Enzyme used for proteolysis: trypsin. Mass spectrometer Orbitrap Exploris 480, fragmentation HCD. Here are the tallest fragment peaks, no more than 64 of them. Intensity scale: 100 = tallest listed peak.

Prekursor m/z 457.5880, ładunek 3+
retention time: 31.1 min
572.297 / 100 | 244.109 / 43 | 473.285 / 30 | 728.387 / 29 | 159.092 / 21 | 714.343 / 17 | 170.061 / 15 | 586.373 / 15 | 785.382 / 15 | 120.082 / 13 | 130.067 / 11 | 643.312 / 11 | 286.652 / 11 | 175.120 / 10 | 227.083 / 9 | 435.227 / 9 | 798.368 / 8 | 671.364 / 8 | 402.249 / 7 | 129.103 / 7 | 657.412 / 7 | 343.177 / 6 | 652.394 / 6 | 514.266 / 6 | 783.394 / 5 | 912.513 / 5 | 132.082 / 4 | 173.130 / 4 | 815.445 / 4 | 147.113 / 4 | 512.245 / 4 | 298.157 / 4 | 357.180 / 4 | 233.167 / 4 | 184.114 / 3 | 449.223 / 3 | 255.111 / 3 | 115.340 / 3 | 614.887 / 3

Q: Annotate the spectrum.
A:
y(1) +R 175.120
y(3) +NL 402.249
y(4) +A 473.285
y(5) +L 586.373
y(6) +A 657.412
b(4) 514.266
b(5) +E 643.312
b(6) +A 714.343
b(7) +A 785.382
b(2)-NH3 255.111

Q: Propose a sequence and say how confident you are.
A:
  DRELEAALANLR - firm, 99%

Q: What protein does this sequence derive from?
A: [FeFe] hydrogenase H-cluster maturation GTPase HydF (hydF, A0A4P6HGB8, Solidesulfovibrio carbinolicus), residues 233 to 244.

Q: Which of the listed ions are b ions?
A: b4, b5, b6 and b7.